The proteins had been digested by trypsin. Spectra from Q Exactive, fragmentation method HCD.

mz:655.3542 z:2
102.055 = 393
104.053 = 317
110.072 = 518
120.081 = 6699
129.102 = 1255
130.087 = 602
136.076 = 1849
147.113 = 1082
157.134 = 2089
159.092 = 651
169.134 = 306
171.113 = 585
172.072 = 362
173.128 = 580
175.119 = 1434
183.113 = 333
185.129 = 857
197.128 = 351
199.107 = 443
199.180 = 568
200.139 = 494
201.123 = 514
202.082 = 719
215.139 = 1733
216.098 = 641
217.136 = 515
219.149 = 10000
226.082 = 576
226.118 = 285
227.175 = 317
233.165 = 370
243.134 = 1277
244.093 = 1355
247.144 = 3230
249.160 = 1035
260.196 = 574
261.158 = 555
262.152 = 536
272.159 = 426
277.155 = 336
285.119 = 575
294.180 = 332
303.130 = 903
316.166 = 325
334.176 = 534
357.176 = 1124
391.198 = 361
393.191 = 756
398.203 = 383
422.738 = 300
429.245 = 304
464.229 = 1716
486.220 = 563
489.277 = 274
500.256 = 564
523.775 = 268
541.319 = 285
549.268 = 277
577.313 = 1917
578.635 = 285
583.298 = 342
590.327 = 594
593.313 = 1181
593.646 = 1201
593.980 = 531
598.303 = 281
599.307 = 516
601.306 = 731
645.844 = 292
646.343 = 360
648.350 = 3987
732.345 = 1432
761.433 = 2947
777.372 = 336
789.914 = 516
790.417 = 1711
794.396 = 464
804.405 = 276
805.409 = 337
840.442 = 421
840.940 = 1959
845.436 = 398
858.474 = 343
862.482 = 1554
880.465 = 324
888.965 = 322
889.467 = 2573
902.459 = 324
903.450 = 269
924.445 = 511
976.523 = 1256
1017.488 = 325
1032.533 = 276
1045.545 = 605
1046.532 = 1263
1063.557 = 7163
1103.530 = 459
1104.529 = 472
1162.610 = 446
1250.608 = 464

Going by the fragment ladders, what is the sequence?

Charge 2+ and m/z 655.3542 put the neutral mass of the precursor at 1308.694 Da.

The y ions, taken from the C-terminus, build up from water plus a proton (19.018):
y1 175.119: +156.101 = R
y2 262.152: +87.033 = S
y3 393.191: +131.039 = M
y4 464.229: +71.038 = A
y5 577.313: +113.084 = L/I
y6 648.350: +71.037 = A
y7 761.433: +113.083 = L/I
y8 862.482: +101.049 = T
y9 976.523: +114.041 = N
y10 1063.557: +87.034 = S
Going from the last y ion to the whole peptide (MH+): 246.14 = a gap, perhaps F + V

b series from the N-terminal end, starting value H+ (1.007):
b2 247.144: +246.137 = a gap, perhaps F + V
b3 334.176: +87.032 = S
b5 549.268: +215.092 = a gap, perhaps N + T, or Q + S

What the steps support is {246.137}SNTLALAMSR; they leave the rest open. Any L could be I.

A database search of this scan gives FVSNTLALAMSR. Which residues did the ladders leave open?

FV accounts for the 246.137 gap (calc. 246.137).
The peptide's calculated mass is 1308.686 Da.

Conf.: highly likely, 90%
Fragment annotation:
219.149: a2
1063.557: y10
120.081: imm(F)
648.350: y6
247.144: b2
761.433: y7
157.134: int LA-CO
577.313: y5
215.139: int TL
464.229: y4
862.482: y8
175.119: y1
1046.532: y10-NH3
976.523: y9
303.130: int SNT
185.129: int LA
393.191: y3
202.082: int SN
216.098: int NT
1045.545: y10-H2O
285.119: int SNT-H2O
262.152: y2
334.176: b3
646.343: precursor-H2O++
197.128: int TL-H2O
316.166: b3-H2O
104.053: imm(M)
422.738: y8-H2O++
549.268: b5